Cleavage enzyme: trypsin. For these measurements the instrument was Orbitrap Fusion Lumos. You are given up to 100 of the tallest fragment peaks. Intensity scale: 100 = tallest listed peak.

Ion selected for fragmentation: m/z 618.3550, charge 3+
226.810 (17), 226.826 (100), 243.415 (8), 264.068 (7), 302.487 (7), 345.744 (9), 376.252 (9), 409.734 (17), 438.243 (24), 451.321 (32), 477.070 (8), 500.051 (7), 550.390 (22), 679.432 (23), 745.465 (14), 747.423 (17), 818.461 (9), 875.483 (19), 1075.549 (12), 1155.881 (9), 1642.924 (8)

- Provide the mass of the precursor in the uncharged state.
  That works out to 1852.043 Da: (m/z − 1.00728) × 3.

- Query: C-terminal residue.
  Lysine, i.e. K.

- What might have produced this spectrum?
  (tmtpro)-ALEEAGAEVEVK(tmtpro) - 0.99

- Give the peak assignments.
  451.321 [y1] | 550.390 [y2] | 679.432 [y3] | 376.252 [b1] | 747.423 [b4] | 818.461 [b5] | 875.483 [b6]

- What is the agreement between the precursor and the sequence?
  Taking 618.3552 as the calculated m/z, the error equals -0.4 ppm.